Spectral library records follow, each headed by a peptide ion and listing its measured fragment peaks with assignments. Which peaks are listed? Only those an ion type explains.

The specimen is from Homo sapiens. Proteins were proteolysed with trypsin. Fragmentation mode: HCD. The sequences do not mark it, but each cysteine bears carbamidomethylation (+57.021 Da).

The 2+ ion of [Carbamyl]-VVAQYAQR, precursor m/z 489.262
pk 72.082 999 "imm(V)"
pk 84.045 66 "imm(Q-NH3)"
pk 101.071 123 "imm(Q)"
pk 115.087 672 "a1"
pk 136.075 183 "imm(Y)"
pk 143.081 845 "b1"
pk 143.118 53 "internal VA-CO"
pk 158.092 58 "y1-NH3"
pk 171.112 48 "internal VA"
pk 175.119 493 "y1"
pk 200.102 60 "internal AQ"
pk 242.149 368 "b2"
pk 286.150 107 "y2-NH3"
pk 313.187 47 "b3"
pk 357.186 31 "y3-NH3"
pk 374.214 126 "y3"
pk 537.281 248 "y4"
pk 648.313 57 "y5-NH3"
pk 665.336 198 "y5"
pk 736.371 506 "y6"
Estimated confidence: secure, 99%